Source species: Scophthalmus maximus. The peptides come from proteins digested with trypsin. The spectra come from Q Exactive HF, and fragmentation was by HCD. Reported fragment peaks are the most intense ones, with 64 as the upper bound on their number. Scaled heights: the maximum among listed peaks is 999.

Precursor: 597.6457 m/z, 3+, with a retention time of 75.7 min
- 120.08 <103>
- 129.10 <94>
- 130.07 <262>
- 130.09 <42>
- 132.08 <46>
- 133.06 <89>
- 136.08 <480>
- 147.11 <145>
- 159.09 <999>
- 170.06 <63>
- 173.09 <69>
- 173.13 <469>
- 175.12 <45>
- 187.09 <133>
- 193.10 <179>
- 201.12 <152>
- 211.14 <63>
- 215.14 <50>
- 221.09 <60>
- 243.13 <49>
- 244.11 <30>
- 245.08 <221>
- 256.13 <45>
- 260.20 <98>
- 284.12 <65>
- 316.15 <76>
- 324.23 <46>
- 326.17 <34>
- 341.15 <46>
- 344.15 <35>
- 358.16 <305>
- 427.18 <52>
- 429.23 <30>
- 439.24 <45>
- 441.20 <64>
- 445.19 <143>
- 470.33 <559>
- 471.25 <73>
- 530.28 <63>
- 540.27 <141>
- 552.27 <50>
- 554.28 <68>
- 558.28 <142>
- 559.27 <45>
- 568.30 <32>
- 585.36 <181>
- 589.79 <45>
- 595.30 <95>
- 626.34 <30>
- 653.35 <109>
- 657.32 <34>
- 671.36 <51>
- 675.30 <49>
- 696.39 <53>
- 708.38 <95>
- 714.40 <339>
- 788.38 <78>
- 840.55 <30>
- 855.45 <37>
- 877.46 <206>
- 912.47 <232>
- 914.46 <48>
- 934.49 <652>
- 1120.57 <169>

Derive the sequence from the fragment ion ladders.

The precursor m/z of 597.6457 at charge 3+ translates to a neutral mass of 1789.915 Da.

y ions in order from the C-terminus, measured from water plus a proton (19.018):
y1 147.11: +128.09 = K
y2 260.20: +113.09 = L/I
y4 470.33: +210.13 = possibly L/I + P (order not shown)
y5 585.36: +115.03 = D
y6 714.40: +129.04 = E
y7 877.46: +163.06 = Y
y8 934.49: +57.03 = G
y9 1120.57: +186.08 = W
Whole peptide (MH+) minus the last y ion: 670.35 = an unassigned stretch

b ions: N-terminus first, starting mass one proton (1.007):
b2 201.12: +200.11 = possibly L/I + S, or T + V (order not shown)
b3 316.15: +115.03 = D
b4 445.19: +129.04 = E
b5 558.28: +113.09 = L/I
b6 671.36: +113.08 = L/I
b8 914.46: +243.10 = possibly D + Q, or E + N, or G + W (order not shown)

So far the sequence reads [200.11 Da]DELLWGYED[210.13 Da]LK, with masses in place of the unread parts. L = Leu or Ile.

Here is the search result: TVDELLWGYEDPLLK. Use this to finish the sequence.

TV weighs 200.116, for the gap of 200.11.
PL weighs 210.137, for the gap of 210.13.
Whole peptide: calculated 1789.914 Da, measured 1789.915.

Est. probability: 99%
What each peak is: y1-H2O 129.10, y1-NH3 130.09, imm Y 136.08, y1 147.11, imm W 159.09, a2 173.13, int(GY-CO) 193.10, b2 201.12, int(PL) 211.14, int(EL-CO) 215.14, int(GY) 221.09, int(EL) 243.13, int(WG) 244.11, int(DE) 245.08, y2 260.20, b3 316.15, int(PLL) 324.23, int(DPL) 326.17, int(VDE) 344.15, int(DEL) 358.16, b4 445.19, y4 470.33, int(DELL) 471.25, a5 530.28, b5-H2O 540.27, y9-NH3 2+ 552.27, b5 558.28, y5 585.36, b6-H2O 653.35, b6 671.36, y6-H2O 696.39, y6 714.40, y7 877.46, b8 914.46, y8 934.49, y9 1120.57